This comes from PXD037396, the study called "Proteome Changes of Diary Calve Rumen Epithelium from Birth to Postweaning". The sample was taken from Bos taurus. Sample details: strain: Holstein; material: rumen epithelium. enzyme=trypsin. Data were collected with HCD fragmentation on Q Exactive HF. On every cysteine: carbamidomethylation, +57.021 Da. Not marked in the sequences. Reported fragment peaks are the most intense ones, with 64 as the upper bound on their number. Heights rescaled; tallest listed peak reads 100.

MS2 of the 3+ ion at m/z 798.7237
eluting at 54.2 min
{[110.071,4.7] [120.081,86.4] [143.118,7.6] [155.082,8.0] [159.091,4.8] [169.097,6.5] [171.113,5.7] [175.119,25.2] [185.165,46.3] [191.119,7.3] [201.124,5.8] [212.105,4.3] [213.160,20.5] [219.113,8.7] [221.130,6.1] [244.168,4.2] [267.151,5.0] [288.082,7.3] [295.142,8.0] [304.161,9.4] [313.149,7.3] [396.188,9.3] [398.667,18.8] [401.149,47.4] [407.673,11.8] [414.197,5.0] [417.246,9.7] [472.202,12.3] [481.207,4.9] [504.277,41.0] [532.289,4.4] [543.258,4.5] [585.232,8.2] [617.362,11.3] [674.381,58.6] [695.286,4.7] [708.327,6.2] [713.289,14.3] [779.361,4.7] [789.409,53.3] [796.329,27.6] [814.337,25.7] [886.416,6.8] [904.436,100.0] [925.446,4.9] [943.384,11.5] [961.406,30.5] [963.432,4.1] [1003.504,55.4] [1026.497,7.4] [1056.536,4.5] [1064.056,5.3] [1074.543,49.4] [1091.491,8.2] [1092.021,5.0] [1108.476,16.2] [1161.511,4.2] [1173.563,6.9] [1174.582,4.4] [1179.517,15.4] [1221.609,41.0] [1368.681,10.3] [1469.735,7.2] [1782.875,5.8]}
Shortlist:
1. LVPGMDPSQTFFAVDDGLSLER: 99%
Chemical formula: C106H164N26O35S
Calculated mass: 2393.1573 Da
Matched intensity: 73%
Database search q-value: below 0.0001
From protein: Collagen alpha-1(VII) chain (COL7A1, A0AAA9TK71)
Organism: Bos taurus
Observed mass: 2393.149 Da
Fragment annotation:
120.081  Imm-F
143.118  internal AV-CO
155.082  internal PG
171.113  internal AV
175.119  y1
185.165  a2
191.119  internal FA-CO
201.124  internal LS
213.160  b2
219.113  internal FA
267.151  internal FF-CO
288.082  internal DDG
295.142  internal FF
304.161  y2
313.149  internal PSQ
396.188  internal TFF
401.149  internal PGMD
414.197  internal PSQT
417.246  y3
504.277  y4
585.232  internal PGMDPS
617.362  y5
674.381  y6
789.409  y7
904.436  y8
925.446  b9
1003.504  y9
1026.497  b10
1056.536  y10-H2O
1074.543  y10
1173.563  b11
1221.609  y11
1368.681  y12
1469.735  y13